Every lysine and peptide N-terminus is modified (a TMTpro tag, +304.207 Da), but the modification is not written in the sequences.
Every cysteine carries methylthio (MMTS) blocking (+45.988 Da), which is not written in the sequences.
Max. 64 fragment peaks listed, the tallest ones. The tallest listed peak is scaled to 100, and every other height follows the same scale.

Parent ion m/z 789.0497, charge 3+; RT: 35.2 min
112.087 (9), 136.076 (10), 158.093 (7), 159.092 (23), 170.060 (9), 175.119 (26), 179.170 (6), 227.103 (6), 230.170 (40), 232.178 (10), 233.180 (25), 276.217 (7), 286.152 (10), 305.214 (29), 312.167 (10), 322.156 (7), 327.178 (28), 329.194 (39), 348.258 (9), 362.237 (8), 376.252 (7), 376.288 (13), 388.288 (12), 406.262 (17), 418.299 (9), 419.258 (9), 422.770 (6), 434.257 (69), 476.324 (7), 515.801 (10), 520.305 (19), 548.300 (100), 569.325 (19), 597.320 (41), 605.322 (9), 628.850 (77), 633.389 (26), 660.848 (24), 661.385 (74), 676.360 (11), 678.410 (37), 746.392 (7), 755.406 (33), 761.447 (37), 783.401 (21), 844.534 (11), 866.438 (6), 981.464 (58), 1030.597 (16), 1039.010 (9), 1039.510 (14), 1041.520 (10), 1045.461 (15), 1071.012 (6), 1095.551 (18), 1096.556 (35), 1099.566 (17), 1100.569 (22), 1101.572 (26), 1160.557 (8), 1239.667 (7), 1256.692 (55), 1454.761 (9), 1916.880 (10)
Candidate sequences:
#1 EYWM(ox)DPEGEM(ox)KPGR: 90%
Elemental formula: C91[13C]14H159N21[15N]4O32S2; Calculated mass: 2364.1375 Da; Precursor error: -4.3 ppm; Share of listed intensity explained: 45%; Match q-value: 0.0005; Protein match: Activated RNA polymerase II transcriptional coactivator p15 (SUB1, P53999); Species: Homo sapiens; Stretches of unproven order: M4-D5, P6-K11, P12-G13
Matched peaks:
112.087 9 imm. R-NH3
136.076 10 imm. Y
158.093 7 y1-NH3
159.092 23 imm. W
170.060 9 none
175.119 26 y1
179.170 6 none
227.103 6 none
230.170 40 none
232.178 10 none
233.180 25 none
276.217 7 none
286.152 10 none
305.214 29 cleaved tag
312.167 10 y3-NH3
322.156 7 none
327.178 28 none
329.194 39 y3
348.258 9 none
362.237 8 none
376.252 7 none
376.288 13 none
388.288 12 none
406.262 17 a1
418.299 9 none
419.258 9 none
422.770 6 none
434.257 69 b1
476.324 7 none
515.801 10 none
520.305 19 none
548.300 100 none
569.325 19 a2
597.320 41 b2
605.322 9 none
628.850 77 y9-CH4SO²⁺
633.389 26 none
660.848 24 y9²⁺
661.385 74 none
676.360 11 none
678.410 37 none
746.392 7 none
755.406 33 a3
761.447 37 none
783.401 21 b3
844.534 11 y5-CH4SO
866.438 6 b4-CH4SO
981.464 58 b5-CH4SO
1030.597 16 y7-CH4SO
1039.010 9 none
1039.510 14 none
1041.520 10 none
1045.461 15 b5
1071.012 6 none
1095.551 18 none
1096.556 35 none
1099.566 17 none
1100.569 22 none
1101.572 26 none
1160.557 8 none
1239.667 7 none
1256.692 55 y9-CH4SO
1454.761 9 none
1916.880 10 none

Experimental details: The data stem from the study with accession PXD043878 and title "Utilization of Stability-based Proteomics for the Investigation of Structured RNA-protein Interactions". Sampled organism(s): Homo sapiens. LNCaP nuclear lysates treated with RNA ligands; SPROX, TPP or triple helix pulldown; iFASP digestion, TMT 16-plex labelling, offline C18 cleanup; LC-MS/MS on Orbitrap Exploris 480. Conditions of this sample: strain: LNCaP; material: nuclear lysate. Protein cleavage by trypsin. MS/MS on Orbitrap Exploris 480, fragmentation by HCD.